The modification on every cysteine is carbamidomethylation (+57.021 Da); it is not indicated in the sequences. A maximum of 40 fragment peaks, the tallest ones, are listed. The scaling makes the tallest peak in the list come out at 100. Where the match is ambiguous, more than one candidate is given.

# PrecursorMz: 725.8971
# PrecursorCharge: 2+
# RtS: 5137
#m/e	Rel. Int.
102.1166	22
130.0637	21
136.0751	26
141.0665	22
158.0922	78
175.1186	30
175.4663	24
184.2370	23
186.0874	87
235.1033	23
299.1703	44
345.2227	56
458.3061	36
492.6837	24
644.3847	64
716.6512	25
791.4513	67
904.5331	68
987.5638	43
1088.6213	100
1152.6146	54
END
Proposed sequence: NALTM[Oxidation]LFWIGLR - 0.99
Molecular formula: C68H107N17O16S
Theoretical neutral mass: 1449.7802 Da
Error: -0.4 ppm
Bond coverage: 8 of 11
From protein: Fatty acid synthase subunit beta (ASPBRDRAFT_194025, A0A1L9UV02)
Measured neutral mass: 1449.780 Da
Annotated peaks:
158.0922	a2
175.1186	y1
186.0874	b2
299.1703	b3
345.2227	y3
458.3061	y4
644.3847	y5
791.4513	y6
904.5331	y7
1088.6213	y9-CH4SO
1152.6146	y9

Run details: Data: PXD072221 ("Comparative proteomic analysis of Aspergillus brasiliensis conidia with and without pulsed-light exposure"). Sample organism: Aspergillus brasiliensis CBS 101740. Shotgun proteomics compared Aspergillus brasiliensis conidia exposed to a high-fluence pulsed-light treatment (xenon lamp) with untreated conidia, to assess molecular alterations such as oxidative damage. Four biological replicates per condition, label-free. Sample conditions: strain: CBS 101740; material: conidia; treatment: untreated control; dose: 0 J/cm2. Protein digestion was performed with trypsin. MS instrument: Q Exactive HF.